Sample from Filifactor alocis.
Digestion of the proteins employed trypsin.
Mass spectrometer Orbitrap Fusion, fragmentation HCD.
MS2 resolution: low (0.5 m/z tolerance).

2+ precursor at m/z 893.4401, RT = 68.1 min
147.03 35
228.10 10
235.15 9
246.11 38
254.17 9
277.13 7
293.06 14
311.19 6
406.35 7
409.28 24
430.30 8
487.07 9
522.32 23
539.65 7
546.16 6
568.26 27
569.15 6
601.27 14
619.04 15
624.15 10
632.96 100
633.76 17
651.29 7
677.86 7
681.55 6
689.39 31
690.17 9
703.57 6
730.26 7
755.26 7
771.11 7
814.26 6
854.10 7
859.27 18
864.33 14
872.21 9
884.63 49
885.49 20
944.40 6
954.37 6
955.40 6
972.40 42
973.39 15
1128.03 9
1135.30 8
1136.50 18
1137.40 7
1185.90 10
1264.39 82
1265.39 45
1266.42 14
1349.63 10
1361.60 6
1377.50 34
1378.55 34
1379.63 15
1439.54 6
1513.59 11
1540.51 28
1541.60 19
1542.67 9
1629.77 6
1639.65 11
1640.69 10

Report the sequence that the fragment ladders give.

The neutral mass calculated from the precursor m/z 893.4401 and charge 2+ is 1784.866 Da.

With water plus a proton (19.018) as the starting point, the y ladder from the C-terminus reads:
y1 147.03: +128.01 = K/Q
y2 246.11: +99.08 = V
y3 409.28: +163.17 = Y
y4 522.32: +113.04 = L/I
y5 651.29: +128.97 = E
y6 814.26: +162.97 = Y
y(n) 1629.77: +815.51 = residues not identified by this step
Between the last y ion and the whole peptide (MH+): 156.10 = R

We read the b series from the N-terminus, starting from a proton (1.007):
b2 254.17: +253.16 = a mass that would fit P + R
b(n) 601.27: +347.10 = residues not identified by this step
b(n) 730.26: +128.99 = E
b(n) 859.27: +129.01 = E
b(n) 972.40: +113.13 = L/I
b(n) 1135.30: +162.90 = Y
b(n) 1264.39: +129.09 = E
b(n) 1377.50: +113.11 = L/I
b(n) 1540.51: +163.01 = Y
b(n) 1639.65: +99.14 = V
Last b ion to MH+ minus water: 128.21 = K/Q

From b 254.17, y 1629.77 and the neutral mass: 97.06 = P

Result: RP(347.10 Da)EELYELYV(K/Q), incomplete where a mass is shown. L = Leu or Ile.

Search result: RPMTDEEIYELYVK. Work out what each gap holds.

Gap 347.10 -> MTD (347.115)
Calculated mass 1784.865 Da; observed 1784.866 Da.

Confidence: firm
Fragment ions: b_10++ (632.96), b_10 (1264.39), prec-H2O++ (884.63), b_10 iso1 (1265.39), b_8 (972.40), y_2 (246.11), y_1 (147.03), b_11 (1377.50), b_11 iso1 (1378.55), b_11++ (689.39), b_12 (1540.51), b_9++ (568.26), y_3 (409.28), y_4 (522.32), b_12 iso1 (1541.60), b_7 (859.27), b_8 iso1 (973.39), b_5 (601.27), b_13 (1639.65), a_11 (1349.63), b_13 iso1 (1640.69), y_2-H2O (228.10), b_2 (254.17), b_7++ (430.30), b_9 (1135.30), b_6 (730.26), y_5 (651.29), y_13 (1629.77), y_6 (814.26), b_8-H2O (954.37), b_8-NH3 (955.40), a_8 (944.40)